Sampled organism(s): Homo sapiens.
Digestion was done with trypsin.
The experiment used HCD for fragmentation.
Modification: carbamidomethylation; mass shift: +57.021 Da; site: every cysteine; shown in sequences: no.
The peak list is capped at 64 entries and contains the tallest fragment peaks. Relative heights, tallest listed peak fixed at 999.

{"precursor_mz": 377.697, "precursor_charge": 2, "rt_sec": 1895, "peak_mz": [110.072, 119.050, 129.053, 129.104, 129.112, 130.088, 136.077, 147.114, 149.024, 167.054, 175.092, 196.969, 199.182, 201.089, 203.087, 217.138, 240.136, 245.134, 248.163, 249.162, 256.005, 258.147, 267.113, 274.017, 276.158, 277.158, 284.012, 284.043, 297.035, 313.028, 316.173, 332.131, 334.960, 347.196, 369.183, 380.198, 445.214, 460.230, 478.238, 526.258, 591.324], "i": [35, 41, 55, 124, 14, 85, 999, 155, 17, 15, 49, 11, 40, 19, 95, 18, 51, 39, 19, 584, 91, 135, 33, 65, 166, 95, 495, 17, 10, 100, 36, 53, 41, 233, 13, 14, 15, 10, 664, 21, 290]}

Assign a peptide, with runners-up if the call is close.
YLMAEK [0.99]

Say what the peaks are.
y1-H2O 129.104 | y1-NH3 130.088 | imm Y 136.077 | y1 147.114 | int(MA-CO) 175.092 | int(AE) 201.089 | int(MA) 203.087 | int(LM-CO) 217.138 | int(LM) 245.134 | a2 249.162 | y2-H2O 258.147 | y2 276.158 | b2 277.158 | int(LMA) 316.173 | int(MAE) 332.131 | y3 347.196 | precursor-NH3++ 369.183 | int(LMAE) 445.214 | y4-H2O 460.230 | y4 478.238 | y5 591.324

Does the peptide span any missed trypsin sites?
There are none.

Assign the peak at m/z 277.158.
The m/z 277.158 peak is b2, meaning the first 2 residues (YL), charge 1+.

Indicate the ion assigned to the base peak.
m/z 136.077 is assigned as imm Y, that is, the immonium ion of tyrosine.

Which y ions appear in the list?
y1, y2, y3, y4 and y5.